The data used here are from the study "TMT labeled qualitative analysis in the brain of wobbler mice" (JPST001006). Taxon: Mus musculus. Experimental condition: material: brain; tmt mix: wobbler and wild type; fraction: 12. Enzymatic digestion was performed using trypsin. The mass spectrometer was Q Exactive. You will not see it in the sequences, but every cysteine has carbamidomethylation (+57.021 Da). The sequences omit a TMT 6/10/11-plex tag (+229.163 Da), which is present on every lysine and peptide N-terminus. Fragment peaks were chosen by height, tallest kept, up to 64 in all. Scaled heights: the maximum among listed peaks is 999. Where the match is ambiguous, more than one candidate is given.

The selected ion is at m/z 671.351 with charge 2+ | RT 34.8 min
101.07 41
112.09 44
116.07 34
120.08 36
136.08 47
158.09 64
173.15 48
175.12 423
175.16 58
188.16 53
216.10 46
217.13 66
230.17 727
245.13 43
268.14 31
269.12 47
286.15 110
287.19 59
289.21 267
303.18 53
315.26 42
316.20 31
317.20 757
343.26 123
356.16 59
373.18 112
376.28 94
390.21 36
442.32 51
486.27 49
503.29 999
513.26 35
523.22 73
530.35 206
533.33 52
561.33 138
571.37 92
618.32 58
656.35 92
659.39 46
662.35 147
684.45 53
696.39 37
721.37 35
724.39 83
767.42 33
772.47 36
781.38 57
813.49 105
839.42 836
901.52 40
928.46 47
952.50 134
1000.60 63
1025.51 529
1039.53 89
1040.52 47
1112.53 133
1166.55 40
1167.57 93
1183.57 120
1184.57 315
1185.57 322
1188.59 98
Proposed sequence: SPFYDLSQR
Conf.: firm, 99%
Molecular formula: C58[13C]4H93N14[15N]O18
Calculated mass: 1340.6928 Da
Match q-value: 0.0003
Protein match: G protein-activated inward rectifier potassium channel 1 (Kcnj3, P63250)
Residues: 278-286
Species: Mus musculus
What each peak is:
mz,ion
175.12,y1
303.18,y2
390.21,y3
503.29,y4
618.32,y5
781.38,y6
928.46,y7
1025.51,y8
513.26,y8++
317.20,b1
561.33,b3
724.39,b4
839.42,b5
952.50,b6
1039.53,b7
158.09,y1-NH3
286.15,y2-NH3
373.18,y3-NH3
486.27,y4-NH3
289.21,a1
533.33,a3
696.39,a4
662.35,p-H2O++
216.10,SQ internal
217.13,PF-CO internal
245.13,PF internal
523.22,PFYD internal
101.07,imm. Q
112.09,imm. R-NH3
120.08,imm. F
136.08,imm. Y
230.17,tag ion
Looks chimeric with: LVEIEPGK, 2+, precursor 671.92. Ions: y1 376.28, b2 442.32, y3 530.35, b3 571.37, y4 659.39, y5 772.47, b5 813.49, y6 901.52, y7 1000.60